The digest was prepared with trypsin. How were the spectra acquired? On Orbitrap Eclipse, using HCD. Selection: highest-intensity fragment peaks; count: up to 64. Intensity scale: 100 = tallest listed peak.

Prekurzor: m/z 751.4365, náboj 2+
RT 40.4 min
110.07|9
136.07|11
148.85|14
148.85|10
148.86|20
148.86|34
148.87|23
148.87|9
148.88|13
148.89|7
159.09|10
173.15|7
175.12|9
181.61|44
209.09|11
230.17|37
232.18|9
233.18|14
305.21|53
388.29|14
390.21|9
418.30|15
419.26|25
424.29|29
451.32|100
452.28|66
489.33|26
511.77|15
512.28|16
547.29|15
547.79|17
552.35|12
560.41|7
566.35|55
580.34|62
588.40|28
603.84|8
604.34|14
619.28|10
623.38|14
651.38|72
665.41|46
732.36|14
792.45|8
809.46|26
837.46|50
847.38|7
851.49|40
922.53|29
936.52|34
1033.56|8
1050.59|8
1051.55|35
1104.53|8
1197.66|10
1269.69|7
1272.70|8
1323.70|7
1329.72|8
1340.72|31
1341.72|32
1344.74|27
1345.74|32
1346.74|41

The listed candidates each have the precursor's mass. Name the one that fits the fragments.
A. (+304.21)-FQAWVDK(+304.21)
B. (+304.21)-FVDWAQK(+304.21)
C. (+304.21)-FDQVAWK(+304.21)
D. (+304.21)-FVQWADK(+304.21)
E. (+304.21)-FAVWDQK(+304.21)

A, i.e. (+304.21)-FQAWVDK(+304.21). Totals of matched b and y ions: 12 for A, 4 for B, 4 for C, 6 for D and 4 for E.

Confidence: 0.99
Peaks accounted for:
| m/z | ion |
|---|---|
| 159.09 | immonium W |
| 305.21 | cleaved tag |
| 424.29 | a1 |
| 451.32 | y1 |
| 452.28 | b1 |
| 552.35 | a2 |
| 566.35 | y2 |
| 580.34 | b2 |
| 623.38 | a3 |
| 651.38 | b3 |
| 665.41 | y3 |
| 809.46 | a4 |
| 837.46 | b4 |
| 851.49 | y4 |
| 922.53 | y5 |
| 936.52 | b5 |
| 1050.59 | y6 |
| 1051.55 | b6 |